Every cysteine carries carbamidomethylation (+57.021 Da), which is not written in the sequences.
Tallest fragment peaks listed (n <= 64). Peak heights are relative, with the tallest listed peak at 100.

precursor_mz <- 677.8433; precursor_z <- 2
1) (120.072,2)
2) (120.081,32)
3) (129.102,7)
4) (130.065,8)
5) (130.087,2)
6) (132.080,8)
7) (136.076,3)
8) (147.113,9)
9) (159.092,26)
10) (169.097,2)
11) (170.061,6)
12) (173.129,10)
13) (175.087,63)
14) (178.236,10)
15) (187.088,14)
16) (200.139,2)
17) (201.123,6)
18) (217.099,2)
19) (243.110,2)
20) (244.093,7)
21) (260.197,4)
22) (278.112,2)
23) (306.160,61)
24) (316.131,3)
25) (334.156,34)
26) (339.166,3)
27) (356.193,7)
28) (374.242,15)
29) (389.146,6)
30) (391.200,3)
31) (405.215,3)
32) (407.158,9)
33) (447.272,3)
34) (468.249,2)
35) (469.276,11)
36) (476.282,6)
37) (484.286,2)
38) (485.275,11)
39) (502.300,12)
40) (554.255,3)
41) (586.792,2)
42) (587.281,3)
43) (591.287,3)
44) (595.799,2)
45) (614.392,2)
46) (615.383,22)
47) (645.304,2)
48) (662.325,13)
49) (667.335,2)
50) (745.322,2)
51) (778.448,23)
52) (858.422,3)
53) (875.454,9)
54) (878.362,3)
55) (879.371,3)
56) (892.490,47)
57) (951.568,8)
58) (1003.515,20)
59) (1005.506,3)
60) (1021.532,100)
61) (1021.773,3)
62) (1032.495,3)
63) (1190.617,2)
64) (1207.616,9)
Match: FWENYLQNLK
Est. probability: 99%
Monoisotopic mass: 1353.6717 Da; Mass error: +0.2 ppm; Share of listed intensity explained: 69%; Cleavages seen: 9 of 9; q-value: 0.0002; Protein's organism: Trichoplusia ni; Stretches of unproven order: none
Identified fragments: {"120.08": "imm(F)", "129.10": "y1-H2O+", "130.09": "y1-NH3+", "136.08": "imm(Y)", "147.11": "y1+", "159.09": "imm(W)", "243.11": "int. QN", "244.09": "int. EN", "260.20": "y2+", "278.11": "int. NY", "306.16": "a2+", "316.13": "int. WE", "334.16": "b2+", "356.19": "int. LQN", "374.24": "y3+", "389.15": "int. ENY-H2O", "391.20": "int. NYL", "405.22": "int. YLQ", "407.16": "int. ENY", "469.28": "int. LQNL", "484.29": "y4-H2O+", "485.28": "y4-NH3+", "502.30": "y4+", "595.80": "y9-NH3++", "615.38": "y5+", "778.45": "y6+", "892.49": "y7+", "1003.52": "y8-H2O+", "1021.53": "y8+", "1207.62": "y9+"}

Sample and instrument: Species in the dataset: Spodoptera frugiperda and Trichoplusia ni. Protease used: trypsin. Processing: isotope clusters collapsed and converted to charge 1; other peaks left as measured.